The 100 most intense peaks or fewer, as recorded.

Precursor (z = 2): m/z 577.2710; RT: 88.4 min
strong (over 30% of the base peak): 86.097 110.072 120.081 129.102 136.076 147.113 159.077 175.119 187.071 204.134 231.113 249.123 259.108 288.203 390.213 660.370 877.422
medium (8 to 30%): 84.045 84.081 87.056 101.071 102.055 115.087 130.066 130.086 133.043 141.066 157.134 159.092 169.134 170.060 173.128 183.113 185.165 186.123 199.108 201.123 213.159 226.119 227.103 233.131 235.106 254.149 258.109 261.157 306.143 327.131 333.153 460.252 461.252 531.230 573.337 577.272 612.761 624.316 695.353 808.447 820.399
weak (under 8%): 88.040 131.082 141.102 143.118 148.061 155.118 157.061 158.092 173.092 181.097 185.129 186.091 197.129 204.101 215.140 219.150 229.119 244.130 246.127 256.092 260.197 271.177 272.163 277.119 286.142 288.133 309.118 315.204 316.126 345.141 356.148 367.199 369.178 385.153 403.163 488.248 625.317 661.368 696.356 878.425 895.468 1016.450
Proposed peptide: EFGC[+57.0215]SLGDLR
P(correct): 99%
Runners-up: none in contention
Elemental formula: C48H76N14O17S | Calculated mass: 1152.5234 Da | Error: +3.5 ppm | Explained intensity: 39% | Source protein: Plasma membrane calcium-transporting ATPase mca-1 (mca-1, G5EFR6) | Position in protein: 39-48 | Neutral mass: 1152.527 Da
Ions assigned: immonium E-H2O 84.045, immonium L/I 86.097, immonium D 88.040, a1 102.055, immonium F 120.081, immonium C(cam) 133.043, y1-NH3 158.092, y1 175.119, a2 249.123, b2-H2O 259.108, y2-NH3 271.177, b2 277.119, int LGD 286.142, y2 288.203, a3 306.143, b3-H2O 316.126, y4 460.252, y5 573.337, parent^2+ 577.272, y6 660.370, y6 iso1 661.368, y7 820.399, y8 877.422, y8 iso1 878.425

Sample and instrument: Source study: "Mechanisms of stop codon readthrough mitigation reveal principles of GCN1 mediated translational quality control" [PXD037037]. Organisms in this study: Caenorhabditis elegans and Homo sapiens. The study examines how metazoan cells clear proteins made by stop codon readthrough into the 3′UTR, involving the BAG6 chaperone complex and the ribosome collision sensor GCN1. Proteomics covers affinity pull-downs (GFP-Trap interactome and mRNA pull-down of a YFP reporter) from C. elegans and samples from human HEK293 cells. Protease for the digest: trypsin. Instrument used: Q Exactive HF. Fragmentation used: HCD.